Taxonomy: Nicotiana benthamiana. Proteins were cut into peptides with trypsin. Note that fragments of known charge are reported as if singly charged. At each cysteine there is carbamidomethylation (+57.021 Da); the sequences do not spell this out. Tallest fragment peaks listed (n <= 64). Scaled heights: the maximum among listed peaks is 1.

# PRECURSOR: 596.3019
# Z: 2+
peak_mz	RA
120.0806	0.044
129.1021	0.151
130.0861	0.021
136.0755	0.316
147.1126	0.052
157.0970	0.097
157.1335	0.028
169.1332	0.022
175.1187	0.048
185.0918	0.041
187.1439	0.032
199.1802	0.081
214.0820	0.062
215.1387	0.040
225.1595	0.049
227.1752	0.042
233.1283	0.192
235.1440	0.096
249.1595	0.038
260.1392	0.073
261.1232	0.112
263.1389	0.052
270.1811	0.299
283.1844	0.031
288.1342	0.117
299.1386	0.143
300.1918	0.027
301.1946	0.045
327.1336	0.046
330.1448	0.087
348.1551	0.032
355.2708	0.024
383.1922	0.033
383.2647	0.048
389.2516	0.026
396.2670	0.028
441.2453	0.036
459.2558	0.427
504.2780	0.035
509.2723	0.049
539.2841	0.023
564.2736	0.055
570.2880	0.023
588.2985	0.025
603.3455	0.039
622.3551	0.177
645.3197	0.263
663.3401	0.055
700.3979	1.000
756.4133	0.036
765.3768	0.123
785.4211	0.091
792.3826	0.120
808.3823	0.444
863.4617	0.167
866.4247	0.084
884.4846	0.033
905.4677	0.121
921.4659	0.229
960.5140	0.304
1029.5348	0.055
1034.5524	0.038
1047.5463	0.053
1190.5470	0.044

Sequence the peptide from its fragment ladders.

The precursor ion (m/z 596.3019, charge 2+) has a neutral mass of 1190.589 Da.

y series | from C-terminus | start H2O + H+ (19.018):
y1 175.1187: +156.1009 = R
y3 389.2516: +214.1329 = maybe L/I + T; order not shown
y4 504.2780: +115.0264 = D
y5 603.3455: +99.0675 = V
y6 700.3979: +97.0524 = P
y7 863.4617: +163.0638 = Y
y8 960.5140: +97.0523 = P
y9 1047.5463: +87.0323 = S
Mass difference, last y ion to MH+: 144.05 = maybe G + S; order not shown

From these steps alone: (144.05 Da)SPYPVD(214.1329 Da)R.

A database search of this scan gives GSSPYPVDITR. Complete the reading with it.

- GS: calculated 144.053, observed 144.05
- IT: calculated 214.132, observed 214.1329
Peptide mass: 1190.593 Da (calculated).

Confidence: confident, 99%
Interpreted peaks: 175.1187 [y1] | 389.2516 [y3] | 504.2780 [y4] | 603.3455 [y5] | 700.3979 [y6] | 863.4617 [y7] | 960.5140 [y8] | 1047.5463 [y9] | 1029.5348 [y9-H2O] | 214.0820 [b3-H2O] | 330.1448 [int(SPY-H2O)] | 348.1551 [int(SPY)] | 136.0755 [Y immonium]